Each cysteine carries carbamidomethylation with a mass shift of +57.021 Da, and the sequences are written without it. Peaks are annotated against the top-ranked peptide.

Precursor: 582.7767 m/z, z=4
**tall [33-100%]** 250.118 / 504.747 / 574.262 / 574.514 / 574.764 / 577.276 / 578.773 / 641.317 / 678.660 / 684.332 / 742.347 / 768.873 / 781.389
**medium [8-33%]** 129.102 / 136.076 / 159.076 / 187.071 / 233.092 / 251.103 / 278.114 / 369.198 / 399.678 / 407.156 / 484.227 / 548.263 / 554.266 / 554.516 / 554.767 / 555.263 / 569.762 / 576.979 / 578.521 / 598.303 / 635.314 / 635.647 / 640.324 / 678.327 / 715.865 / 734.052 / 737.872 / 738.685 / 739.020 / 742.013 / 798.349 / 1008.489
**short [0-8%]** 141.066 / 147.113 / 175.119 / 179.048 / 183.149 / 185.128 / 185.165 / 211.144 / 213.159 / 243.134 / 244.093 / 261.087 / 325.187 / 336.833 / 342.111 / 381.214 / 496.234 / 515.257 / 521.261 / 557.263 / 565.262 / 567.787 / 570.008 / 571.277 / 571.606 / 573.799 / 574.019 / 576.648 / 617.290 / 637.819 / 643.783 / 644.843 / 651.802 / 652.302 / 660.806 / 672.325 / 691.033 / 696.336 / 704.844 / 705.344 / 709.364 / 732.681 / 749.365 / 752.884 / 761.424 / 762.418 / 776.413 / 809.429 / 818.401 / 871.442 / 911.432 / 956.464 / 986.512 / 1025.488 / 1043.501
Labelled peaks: 175.119 y1, 369.198 y3, 484.227 y4, 555.263 y5, 798.349 y7, 399.678 y7++, 911.432 y8, 1008.489 y9, 504.747 y9++, 336.833 y9+++, 548.263 y10++, 640.324 y12++, 704.844 y13++, 598.303 y17+++, 641.317 y18+++, 684.332 y19+++, 738.685 y20+++, 554.266 y20++++, 278.114 b2, 407.156 b3, 617.290 b11++, 660.806 b12++, 496.234 y9-NH3++, 696.336 y13-NH3++, 261.087 b2-NH3, 651.802 b12-H2O++, 250.118 a2, 578.521 p-NH3++++, 141.066 internal-AS-H2O, 159.076 internal-AS, 183.149 internal-PL-CO, 185.128 internal-LA, 187.071 internal-AD, 211.144 internal-PL, 243.134 internal-EL, 244.093 internal-EN, 325.187 internal-PLN, 136.076 Imm-Y, 554.516 y20++++ 13C, 554.767 y20++++ 13C2, 578.773 p-NH3++++ 13C, 652.302 b12-H2O++ 13C, 705.344 y13++ 13C, 739.020 y20+++ 13C
Call: NYEENAKAELASPLNEADGHR [high, 99%]
Modifications: none
Mass error: -0.1 ppm
Intensity explained: 51%
Order not shown by the fragments: N5-A8, L10-A11, N15-E16, G19-H20

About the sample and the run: The experiment used HCD for fragmentation. The sample consists of synthetic peptides.